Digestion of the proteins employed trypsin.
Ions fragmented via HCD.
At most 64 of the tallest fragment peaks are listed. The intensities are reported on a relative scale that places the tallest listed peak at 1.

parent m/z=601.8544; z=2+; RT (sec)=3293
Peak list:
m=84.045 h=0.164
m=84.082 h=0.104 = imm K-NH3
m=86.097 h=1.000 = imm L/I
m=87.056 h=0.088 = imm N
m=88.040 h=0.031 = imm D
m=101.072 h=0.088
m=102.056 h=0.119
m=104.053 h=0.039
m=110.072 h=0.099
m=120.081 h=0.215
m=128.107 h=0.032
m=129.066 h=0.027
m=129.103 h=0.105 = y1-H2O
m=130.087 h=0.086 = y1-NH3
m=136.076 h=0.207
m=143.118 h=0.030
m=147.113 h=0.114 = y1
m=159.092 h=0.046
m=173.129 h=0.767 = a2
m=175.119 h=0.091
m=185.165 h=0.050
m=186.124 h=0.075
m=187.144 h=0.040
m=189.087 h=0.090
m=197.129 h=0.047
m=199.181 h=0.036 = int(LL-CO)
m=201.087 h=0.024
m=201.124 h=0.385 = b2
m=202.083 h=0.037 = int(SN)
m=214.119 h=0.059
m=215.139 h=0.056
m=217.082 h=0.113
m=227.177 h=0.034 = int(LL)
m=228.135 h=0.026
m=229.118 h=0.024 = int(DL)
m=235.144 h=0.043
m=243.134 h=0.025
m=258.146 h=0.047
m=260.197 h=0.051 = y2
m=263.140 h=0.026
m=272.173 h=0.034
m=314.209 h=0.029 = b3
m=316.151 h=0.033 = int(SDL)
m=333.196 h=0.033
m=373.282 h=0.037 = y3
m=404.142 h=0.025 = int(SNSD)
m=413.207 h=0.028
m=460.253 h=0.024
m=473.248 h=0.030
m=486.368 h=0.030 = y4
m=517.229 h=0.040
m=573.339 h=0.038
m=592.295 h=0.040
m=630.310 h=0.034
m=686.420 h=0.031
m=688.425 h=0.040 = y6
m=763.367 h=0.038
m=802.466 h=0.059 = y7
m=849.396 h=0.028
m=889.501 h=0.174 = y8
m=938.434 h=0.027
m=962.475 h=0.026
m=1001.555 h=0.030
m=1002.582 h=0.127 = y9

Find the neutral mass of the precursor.
1201.694 Da, the result of (m/z minus 1.00728) times 2.

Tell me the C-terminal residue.
Lysine (K)

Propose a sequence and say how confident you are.
- SLLSNSDLLLK (prob. 99%)

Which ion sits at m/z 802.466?
The peak at m/z 802.466 belongs to y7, i.e. the last 7 residues (NSDLLLK), charge 1+.

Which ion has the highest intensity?
The peak at m/z 86.097 belongs to imm L/I, i.e. the immonium ion of leucine or isoleucine.

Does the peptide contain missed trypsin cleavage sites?
No missed sites.

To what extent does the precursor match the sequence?
m/z calculated: 601.8532. Resulting error: +2.0 ppm.